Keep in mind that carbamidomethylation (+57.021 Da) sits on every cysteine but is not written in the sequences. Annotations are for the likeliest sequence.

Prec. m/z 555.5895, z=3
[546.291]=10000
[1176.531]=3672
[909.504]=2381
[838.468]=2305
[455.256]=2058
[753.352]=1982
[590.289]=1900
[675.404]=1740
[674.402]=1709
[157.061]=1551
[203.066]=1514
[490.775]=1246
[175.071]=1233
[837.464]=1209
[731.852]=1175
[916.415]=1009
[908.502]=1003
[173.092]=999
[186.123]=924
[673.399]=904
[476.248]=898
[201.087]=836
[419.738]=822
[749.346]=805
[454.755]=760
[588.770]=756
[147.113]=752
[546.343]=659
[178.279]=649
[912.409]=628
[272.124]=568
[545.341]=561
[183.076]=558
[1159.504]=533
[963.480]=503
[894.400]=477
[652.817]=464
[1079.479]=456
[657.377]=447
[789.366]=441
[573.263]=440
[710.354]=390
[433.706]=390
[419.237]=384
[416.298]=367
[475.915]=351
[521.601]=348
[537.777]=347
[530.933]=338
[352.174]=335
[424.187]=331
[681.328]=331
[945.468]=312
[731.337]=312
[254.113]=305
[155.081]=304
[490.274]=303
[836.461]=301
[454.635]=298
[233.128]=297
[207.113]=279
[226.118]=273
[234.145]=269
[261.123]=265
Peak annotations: 147.113 = y1, 173.092 = y3-NH3++, 175.071 = a2, 203.066 = b2, 234.145 = y2, 424.187 = PYY internal, 476.248 = y4, 573.263 = y5-NH3, 588.770 = y9++, 590.289 = y5, 652.817 = y10++, 681.328 = y11++, 731.337 = b7-H2O, 731.852 = y12++, 749.346 = b7, 753.352 = y6, 789.366 = y13++, 894.400 = b8-H2O, 912.409 = b8, 916.415 = y7, 1079.479 = y8, 1159.504 = y9-NH3, 1176.531 = y9
Top hit: SDTGKPYYYNNQSK
Assignment confidence: 0.99
Error: -0.7 ppm; Explained intensity: 35%; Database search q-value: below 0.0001; Organism: Homo sapiens; Neutral mass: 1663.747 Da; Residues whose order the peaks leave open: N11-Q12

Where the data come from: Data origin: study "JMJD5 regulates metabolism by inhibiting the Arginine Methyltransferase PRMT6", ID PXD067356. Organisms in this study: Homo sapiens and Mus musculus. The sample: genotype: JMJD5 catalytically dead mutant. The proteins had been digested by trypsin. Instrument: Orbitrap Fusion Lumos; fragmentation: HCD.